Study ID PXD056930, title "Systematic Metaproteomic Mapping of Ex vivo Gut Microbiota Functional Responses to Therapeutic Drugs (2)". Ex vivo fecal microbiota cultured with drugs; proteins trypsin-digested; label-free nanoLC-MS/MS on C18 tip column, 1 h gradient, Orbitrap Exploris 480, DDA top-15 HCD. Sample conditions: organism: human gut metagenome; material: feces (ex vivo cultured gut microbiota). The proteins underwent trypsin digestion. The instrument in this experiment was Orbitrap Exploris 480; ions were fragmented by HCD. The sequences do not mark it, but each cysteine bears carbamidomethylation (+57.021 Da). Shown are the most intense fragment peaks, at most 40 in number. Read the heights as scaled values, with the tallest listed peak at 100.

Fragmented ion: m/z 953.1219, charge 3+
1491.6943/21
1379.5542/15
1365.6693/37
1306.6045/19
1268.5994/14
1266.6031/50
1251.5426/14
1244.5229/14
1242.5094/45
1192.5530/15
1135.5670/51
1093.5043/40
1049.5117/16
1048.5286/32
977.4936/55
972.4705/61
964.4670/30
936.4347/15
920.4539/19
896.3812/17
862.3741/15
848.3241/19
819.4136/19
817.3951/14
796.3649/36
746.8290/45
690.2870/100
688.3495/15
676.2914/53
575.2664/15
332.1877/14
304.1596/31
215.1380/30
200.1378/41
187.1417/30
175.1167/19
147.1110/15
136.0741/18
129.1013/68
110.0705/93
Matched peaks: 175.1167 -> y1 +R, 304.1596 -> y2 +E, 972.4705 -> y9, 1251.5426 -> y22²⁺, 1192.5530 -> y11-H2O, 1306.6045 -> y23-H2O²⁺, 1268.5994 -> b23-H2O²⁺, 200.1378 -> a2, 110.0705 -> imm(H), 136.0741 -> imm(Y)
Sequence: NIKDYGLIDEEEVETHPTAVQGDER
Match probability: 0.60
Runners-up: none close